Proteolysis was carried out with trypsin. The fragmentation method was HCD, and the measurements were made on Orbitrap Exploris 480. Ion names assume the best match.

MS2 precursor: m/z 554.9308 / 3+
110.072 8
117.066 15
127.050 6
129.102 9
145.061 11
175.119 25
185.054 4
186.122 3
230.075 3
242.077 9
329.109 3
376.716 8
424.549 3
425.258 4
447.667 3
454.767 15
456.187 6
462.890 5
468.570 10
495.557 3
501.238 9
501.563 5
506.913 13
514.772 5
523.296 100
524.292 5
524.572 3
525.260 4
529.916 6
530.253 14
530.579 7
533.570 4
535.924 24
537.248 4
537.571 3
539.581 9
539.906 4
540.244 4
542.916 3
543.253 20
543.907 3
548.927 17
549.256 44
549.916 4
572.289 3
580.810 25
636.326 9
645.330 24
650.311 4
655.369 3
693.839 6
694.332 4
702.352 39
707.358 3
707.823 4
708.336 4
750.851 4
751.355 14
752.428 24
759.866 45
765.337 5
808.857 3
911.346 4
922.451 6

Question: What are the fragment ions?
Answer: y1 +R = 175.119, y3 +IH = 425.258, y5 +VM = 655.369, y6 +P = 752.428, y6 2+ = 376.716, y7 2+ +R = 454.767, y8 2+ +H = 523.296, y9 2+ +D = 580.810, y10 2+ +E = 645.330, y11 2+ +N = 702.352, y11 3+ = 468.570, y12 2+ +D = 759.866, y12 3+ = 506.913, y13 3+ +S = 535.924, b2 +GS = 145.061, b8 2+ = 456.187, y9-NH3 2+ = 572.289, y10-H2O 2+ = 636.326, y11-NH3 2+ = 693.839, y12-H2O 2+ = 750.851, y12-NH3 2+ = 751.355, b2-H2O = 127.050, b3-H2O = 242.077, b8-NH3 2+ = 447.667, a2 = 117.066, precursor-H2O 3+ = 548.927, precursor-NH3 3+ = 549.256, DN internal = 230.075, imm H = 110.072

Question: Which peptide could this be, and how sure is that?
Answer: GSDNEDHRPVMIHR
ID confidence: confident